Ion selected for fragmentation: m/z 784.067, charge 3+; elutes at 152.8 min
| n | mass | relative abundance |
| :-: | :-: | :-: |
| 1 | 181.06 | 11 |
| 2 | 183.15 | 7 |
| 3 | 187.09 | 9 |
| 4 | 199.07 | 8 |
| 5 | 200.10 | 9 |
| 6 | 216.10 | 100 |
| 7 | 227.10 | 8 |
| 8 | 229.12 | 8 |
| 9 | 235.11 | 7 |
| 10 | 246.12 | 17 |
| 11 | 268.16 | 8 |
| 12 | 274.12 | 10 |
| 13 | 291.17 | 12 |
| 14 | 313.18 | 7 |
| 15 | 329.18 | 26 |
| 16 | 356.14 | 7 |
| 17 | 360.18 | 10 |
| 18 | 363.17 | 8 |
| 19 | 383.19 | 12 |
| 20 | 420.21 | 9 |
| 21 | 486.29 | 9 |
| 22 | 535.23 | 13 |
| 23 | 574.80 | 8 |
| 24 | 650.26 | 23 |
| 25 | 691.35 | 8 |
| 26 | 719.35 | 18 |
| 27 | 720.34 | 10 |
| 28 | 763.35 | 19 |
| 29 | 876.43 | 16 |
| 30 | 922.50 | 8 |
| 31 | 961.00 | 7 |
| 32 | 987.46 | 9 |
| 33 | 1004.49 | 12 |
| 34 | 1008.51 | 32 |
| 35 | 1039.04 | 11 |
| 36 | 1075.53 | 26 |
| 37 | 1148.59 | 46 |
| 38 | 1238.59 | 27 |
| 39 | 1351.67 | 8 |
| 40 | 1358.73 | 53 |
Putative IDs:
  SWPGLDGAAHPLPEEYAALVTR	weak, 60%
Precursor neutral mass: 2349.179 Da
Fragment annotation:
y_12+ 1358.73
y_10+ 1148.59
a_2+ 246.12
int PGLD 383.19
y_20++ 1039.04
b_2+ 274.12
int GAA 200.10
int PGL 268.16
y_8+ 922.50
y_10++ 574.80
int PEE 356.14

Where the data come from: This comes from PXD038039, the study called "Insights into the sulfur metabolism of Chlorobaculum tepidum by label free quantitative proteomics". Sample source (organism): Chlorobaculum tepidum TLS. The sample: material: whole cell lysate; time: 20 hours post incubation. Digest: trypsin. Fragmentation: HCD.